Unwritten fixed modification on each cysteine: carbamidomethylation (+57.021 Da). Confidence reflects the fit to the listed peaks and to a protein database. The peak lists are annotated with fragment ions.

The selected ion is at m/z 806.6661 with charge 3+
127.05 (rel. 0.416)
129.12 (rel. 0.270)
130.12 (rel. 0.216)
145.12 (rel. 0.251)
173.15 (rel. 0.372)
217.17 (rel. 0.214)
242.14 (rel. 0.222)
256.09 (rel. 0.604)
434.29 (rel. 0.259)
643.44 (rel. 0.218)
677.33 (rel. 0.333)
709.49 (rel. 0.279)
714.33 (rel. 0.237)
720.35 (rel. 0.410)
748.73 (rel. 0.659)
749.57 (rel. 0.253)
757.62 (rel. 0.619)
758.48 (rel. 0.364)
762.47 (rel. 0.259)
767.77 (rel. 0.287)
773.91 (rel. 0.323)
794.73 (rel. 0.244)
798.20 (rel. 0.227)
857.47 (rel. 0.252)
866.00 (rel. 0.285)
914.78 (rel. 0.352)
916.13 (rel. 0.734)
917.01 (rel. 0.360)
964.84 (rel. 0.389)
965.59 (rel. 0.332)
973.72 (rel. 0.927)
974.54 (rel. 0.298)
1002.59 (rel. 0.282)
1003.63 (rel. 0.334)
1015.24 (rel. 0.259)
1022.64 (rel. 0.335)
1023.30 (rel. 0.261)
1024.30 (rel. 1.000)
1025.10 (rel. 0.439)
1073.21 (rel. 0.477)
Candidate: no reliable match
Measured neutral mass: 2416.976 Da

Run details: Derived from Homo sapiens. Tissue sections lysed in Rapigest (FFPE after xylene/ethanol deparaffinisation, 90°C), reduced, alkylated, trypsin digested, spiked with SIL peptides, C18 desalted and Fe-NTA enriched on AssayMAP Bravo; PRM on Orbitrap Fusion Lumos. Sample conditions: material: fresh frozen brain tissue; clinical group: normal brain. Instrument of acquisition: Orbitrap Fusion Lumos. Fragment m/z values are accurate only to about 0.5.